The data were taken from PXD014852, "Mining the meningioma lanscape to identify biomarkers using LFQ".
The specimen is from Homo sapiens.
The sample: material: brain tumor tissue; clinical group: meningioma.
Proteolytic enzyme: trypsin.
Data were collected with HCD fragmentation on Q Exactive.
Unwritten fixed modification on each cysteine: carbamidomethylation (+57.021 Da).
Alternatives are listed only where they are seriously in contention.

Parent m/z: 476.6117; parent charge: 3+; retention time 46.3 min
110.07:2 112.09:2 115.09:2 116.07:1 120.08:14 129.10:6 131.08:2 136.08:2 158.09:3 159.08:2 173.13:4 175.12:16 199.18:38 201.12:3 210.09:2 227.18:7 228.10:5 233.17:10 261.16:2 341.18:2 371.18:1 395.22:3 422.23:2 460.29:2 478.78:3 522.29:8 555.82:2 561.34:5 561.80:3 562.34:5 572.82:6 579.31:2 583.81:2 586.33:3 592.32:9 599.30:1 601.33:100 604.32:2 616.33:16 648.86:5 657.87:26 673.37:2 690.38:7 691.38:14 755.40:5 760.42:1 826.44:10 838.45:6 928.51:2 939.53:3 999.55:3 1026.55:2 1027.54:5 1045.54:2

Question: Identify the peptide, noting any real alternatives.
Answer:
1) LLGTSLARPCIAR [99%]

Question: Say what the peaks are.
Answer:
175.12 y1+
616.33 y5+
422.23 y7++
478.78 y8++
522.29 y9++
572.82 y10++
601.33 y11++
657.87 y12++
227.18 b2+
158.09 y1-NH3+
599.30 y5-NH3+
755.40 y6-NH3+
826.44 y7-NH3+
939.53 y8-NH3+
1026.55 y9-NH3+
592.32 y11-H2O++
648.86 y12-H2O++
199.18 a2+
131.08 GT-CO internal
159.08 GT internal
173.13 SL-CO internal
201.12 SL internal
371.18 PCI internal
112.09 Imm-R-NH3

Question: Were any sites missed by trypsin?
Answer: Zero missed sites.

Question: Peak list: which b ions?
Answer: b2.

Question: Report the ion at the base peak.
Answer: It is y11++ at m/z 601.33: the last 11 residues (GTSLARPCIAR), charge 2+.

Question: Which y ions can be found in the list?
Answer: y1, y5, y7, y8, y9, y10, y11 and y12.